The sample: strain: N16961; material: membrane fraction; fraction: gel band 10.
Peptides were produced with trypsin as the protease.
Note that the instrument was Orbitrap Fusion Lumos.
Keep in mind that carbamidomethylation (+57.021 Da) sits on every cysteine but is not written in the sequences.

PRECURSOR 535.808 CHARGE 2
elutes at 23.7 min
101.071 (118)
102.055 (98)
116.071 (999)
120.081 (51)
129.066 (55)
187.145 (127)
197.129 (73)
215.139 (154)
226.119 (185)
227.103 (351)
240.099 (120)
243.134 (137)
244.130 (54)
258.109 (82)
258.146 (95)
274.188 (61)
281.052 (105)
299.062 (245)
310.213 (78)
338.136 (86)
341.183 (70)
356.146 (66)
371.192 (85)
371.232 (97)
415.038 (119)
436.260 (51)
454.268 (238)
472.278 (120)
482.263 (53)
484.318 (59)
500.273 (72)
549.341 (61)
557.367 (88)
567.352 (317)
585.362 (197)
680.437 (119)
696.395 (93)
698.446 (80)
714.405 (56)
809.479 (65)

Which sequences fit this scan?
LTLSGLLEQP
Certainty: very high, 99%

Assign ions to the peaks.
101.071: Imm-Q, 102.055: Imm-E, 116.071: y1, 187.145: a2, 197.129: b2-H2O, 215.139: b2, 226.119: y2-H2O, 227.103: y2-NH3, 240.099: int. EQ-H2O, 243.134: int. LE, 244.130: y2, 258.109: int. EQ, 258.146: int. LSG, 310.213: b3-H2O, 356.146: y3-NH3, 371.192: int. LEQ, 371.232: int. LSGL, 454.268: b5-H2O, 472.278: b5, 557.367: a6, 567.352: b6-H2O, 585.362: b6, 680.437: b7-H2O, 698.446: b7, 809.479: b8-H2O

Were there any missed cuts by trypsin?
The peptide contains none.

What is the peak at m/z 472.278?
The peak at m/z 472.278 is b5: the first 5 residues (LTLSG), charge 1+.

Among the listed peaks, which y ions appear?
y1 and y2.